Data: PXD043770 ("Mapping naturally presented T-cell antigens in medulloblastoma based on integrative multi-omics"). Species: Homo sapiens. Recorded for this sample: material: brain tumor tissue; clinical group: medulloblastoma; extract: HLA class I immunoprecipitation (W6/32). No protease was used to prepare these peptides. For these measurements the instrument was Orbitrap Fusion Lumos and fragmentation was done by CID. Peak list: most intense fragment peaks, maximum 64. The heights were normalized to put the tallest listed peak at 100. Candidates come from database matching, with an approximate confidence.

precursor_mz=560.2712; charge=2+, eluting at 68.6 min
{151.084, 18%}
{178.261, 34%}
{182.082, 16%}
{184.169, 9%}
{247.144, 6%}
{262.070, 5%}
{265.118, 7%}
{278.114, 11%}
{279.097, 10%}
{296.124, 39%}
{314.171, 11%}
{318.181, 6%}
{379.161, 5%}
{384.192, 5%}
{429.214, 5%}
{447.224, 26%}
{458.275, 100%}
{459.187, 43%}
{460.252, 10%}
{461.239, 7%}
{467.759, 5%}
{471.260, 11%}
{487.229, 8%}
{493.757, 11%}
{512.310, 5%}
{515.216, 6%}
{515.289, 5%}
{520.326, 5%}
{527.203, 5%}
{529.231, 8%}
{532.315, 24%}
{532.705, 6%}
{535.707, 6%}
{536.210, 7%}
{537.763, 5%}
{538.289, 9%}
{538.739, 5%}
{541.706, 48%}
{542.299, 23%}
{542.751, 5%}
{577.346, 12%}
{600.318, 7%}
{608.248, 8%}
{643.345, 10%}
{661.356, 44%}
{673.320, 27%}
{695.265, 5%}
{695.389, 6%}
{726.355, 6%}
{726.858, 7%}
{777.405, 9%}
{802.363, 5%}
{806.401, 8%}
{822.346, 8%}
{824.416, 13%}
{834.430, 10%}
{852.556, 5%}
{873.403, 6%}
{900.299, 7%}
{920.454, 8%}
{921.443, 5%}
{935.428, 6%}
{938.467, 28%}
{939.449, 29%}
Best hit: FVAELTYNY
Estimated confidence: confident
Modified residues: none | Molecular formula: C54H74N10O16 | Error: -0.5 ppm | Matched intensity: 40% | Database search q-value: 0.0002 | Source protein: Glyoxalase domain-containing protein 4 (GLOD4, Q9HC38) | Taxon: Homo sapiens | Neutral mass: 1118.528 Da | Residues whose order the peaks leave open: F1-V2, L5-T6
What each peak is:
mz,ion
182.082,y1
247.144,b2
278.114,y2-H2O
279.097,y2-NH3
296.124,y2
314.171,int. AEL
318.181,b3
379.161,int. TYN
429.214,b4-H2O
447.224,b4
459.187,y3
542.299,b5-H2O
643.345,b6-H2O
661.356,b6
673.320,y5
802.363,y6
824.416,b7
873.403,y7
920.454,b8-H2O
921.443,b8-NH3
938.467,b8